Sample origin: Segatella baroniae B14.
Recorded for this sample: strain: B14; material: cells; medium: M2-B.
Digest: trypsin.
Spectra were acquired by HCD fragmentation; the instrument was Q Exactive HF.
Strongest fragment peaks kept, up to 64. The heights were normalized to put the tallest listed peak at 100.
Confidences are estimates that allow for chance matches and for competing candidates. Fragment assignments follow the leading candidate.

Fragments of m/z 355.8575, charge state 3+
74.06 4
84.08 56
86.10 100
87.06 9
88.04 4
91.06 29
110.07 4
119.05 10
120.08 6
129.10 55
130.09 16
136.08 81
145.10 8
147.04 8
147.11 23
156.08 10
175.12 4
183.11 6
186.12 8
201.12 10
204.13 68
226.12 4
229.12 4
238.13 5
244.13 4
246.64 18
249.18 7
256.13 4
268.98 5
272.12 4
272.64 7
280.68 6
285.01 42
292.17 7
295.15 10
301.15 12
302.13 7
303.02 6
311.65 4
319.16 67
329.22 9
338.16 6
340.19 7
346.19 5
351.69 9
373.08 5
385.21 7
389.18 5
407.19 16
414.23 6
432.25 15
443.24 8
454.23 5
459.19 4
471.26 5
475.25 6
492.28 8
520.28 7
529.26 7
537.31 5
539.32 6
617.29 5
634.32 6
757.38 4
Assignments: 147.11: y1 +K, 74.06: y1++, 204.13: y2 +G, 319.16: y3 +D, 432.25: y4 +L, 292.17: b2 +YK, 407.19: b3 +D, 520.28: b4 +I, 634.32: b5 +N, 129.10: y1-H2O, 130.09: y1-NH3, 186.12: y2-H2O, 301.15: y3-H2O, 302.13: y3-NH3, 414.23: y4-H2O, 529.26: y5-NH3, 757.38: y7-NH3, 443.24: y8-NH3++, 389.18: b3-H2O, 617.29: b5-NH3, 492.28: a4, 201.12: DI-CO internal, 229.12: DI internal, 244.13: KD internal, 471.26: KDIN internal, 84.08: Imm-K-NH3, 86.10: Imm-L/I, 87.06: Imm-N, 88.04: Imm-D, 136.08: Imm-Y
Candidate: YKDINLDGK [confident, 99%]
Molecular formula: C47H76N12O16; Theoretical neutral mass: 1064.5502 Da; Error: +0.4 ppm; Share of listed intensity explained: 69%; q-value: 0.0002; Protein's organism: Segatella baroniae; Observed mass: 1064.551 Da; Residues the ladder does not order: Y1-K2